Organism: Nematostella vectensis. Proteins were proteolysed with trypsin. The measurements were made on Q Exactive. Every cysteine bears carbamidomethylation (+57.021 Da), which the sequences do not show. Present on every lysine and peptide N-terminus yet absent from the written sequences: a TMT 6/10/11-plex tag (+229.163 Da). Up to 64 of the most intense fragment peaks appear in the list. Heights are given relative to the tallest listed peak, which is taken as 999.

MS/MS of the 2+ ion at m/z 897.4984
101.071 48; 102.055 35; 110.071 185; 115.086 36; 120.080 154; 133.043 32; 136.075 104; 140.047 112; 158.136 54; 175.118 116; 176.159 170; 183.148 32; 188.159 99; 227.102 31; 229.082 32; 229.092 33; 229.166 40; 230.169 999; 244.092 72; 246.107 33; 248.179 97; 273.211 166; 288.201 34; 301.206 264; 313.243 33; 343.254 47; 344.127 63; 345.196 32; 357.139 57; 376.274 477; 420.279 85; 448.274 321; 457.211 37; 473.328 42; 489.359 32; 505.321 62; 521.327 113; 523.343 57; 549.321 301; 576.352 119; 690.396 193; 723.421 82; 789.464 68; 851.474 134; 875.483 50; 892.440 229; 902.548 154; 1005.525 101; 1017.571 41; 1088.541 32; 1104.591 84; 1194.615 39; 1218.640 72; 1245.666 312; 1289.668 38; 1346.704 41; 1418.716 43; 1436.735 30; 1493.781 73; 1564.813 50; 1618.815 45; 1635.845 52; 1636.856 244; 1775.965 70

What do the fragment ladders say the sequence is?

The 2+ precursor ion, m/z 897.4984, has neutral mass 1792.982 Da.

y ions, from the C-terminus, starting at water plus a proton (19.018):
y1 376.274: +357.256 = K(+229.16)
y2 505.321: +129.047 = E
y3 576.352: +71.031 = A
y4 690.396: +114.044 = N
y5 789.464: +99.068 = V
y6 902.548: +113.084 = L/I
y7 1017.571: +115.023 = D
y9 1245.666: +228.095 = tentatively D + L/I, or E + V, or M + P, or N + N, order unknown
y10 1346.704: +101.038 = T
y11 1493.781: +147.077 = F
Between the last y ion and the whole peptide (MH+): 300.21 = A with the terminal +229.16

b fragments, read from the N-terminus, starting with one proton (1.007):
b1 301.206: +300.199 = A with the terminal +229.16
b2 448.274: +147.068 = F
b3 549.321: +101.047 = T
b 892.440: +343.119 = residues not identified by this step
b 1005.525: +113.085 = L/I
b 1104.591: +99.066 = V
b 1218.640: +114.049 = N
b 1289.668: +71.028 = A
b 1418.716: +129.048 = E
MH+ minus water minus the last b ion: 357.26 = K(+229.16)

These singly charged ions give only part of the sequence: AFT<gap 228.095>DLVNAEK. Any L could be I.

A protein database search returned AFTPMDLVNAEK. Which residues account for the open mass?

Gap 228.095 -> PM (228.093)
Whole peptide: calculated 1792.980 Da, measured 1792.982.

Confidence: firm
Fragment assignments:
- 102.055: immonium E
- 120.080: immonium F
- 230.169: tag ion
- 273.211: a1
- 301.206: b1
- 344.127: PMD internal
- 376.274: y1
- 420.279: a2
- 448.274: b2
- 457.211: PMDL internal
- 505.321: y2
- 521.327: a3
- 549.321: b3
- 576.352: y3
- 690.396: y4
- 789.464: y5
- 892.440: b6
- 902.548: y6
- 1005.525: b7
- 1017.571: y7
- 1104.591: b8
- 1218.640: b9
- 1245.666: y9
- 1289.668: b10
- 1346.704: y10
- 1418.716: b11
- 1493.781: y11